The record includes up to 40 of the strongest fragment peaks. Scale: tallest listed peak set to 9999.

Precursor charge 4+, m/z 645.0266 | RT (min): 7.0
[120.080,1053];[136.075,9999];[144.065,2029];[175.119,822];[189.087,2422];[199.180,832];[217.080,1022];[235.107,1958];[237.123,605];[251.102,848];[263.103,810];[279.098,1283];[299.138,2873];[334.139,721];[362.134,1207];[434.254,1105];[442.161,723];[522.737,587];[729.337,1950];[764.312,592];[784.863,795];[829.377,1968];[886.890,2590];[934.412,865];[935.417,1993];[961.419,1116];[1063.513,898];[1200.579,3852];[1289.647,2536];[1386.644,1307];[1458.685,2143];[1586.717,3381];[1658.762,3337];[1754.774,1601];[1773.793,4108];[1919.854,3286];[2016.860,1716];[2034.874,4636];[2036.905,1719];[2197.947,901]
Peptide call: DTYYDFDAEAADHKQEEDMKR, 0.99
Modified residues: none; Chemical formula: C109H157N29O42S; Monoisotopic mass: 2576.0762 Da; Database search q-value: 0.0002; Precursor neutral mass: 2576.077 Da
Ion assignments: 120.08 imm. F, 136.08 imm. Y, 175.12 y1, 189.09 a2, 217.08 b2, 235.11 DF-CO internal, 251.10 YD-CO internal, 263.10 DF internal, 279.10 YD internal, 334.14 FDA internal, 362.13 b3-H2O, 434.25 y3, 442.16 YYD internal, 729.34 y12++, 784.86 y13-H2O++, 829.38 y14++, 886.89 y15++, 935.42 y7, 1063.51 y8, 1200.58 y9, 1386.64 y11, 1586.72 y13, 1754.77 y15-H2O, 1919.85 y16, 2016.86 y17-H2O, 2034.87 y17, 2197.95 y18

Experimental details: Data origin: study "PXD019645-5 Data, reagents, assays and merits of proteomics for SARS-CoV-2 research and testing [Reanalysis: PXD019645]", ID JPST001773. The peptides result from digestion with trypsin. The mass spectrometer was Orbitrap Fusion Lumos.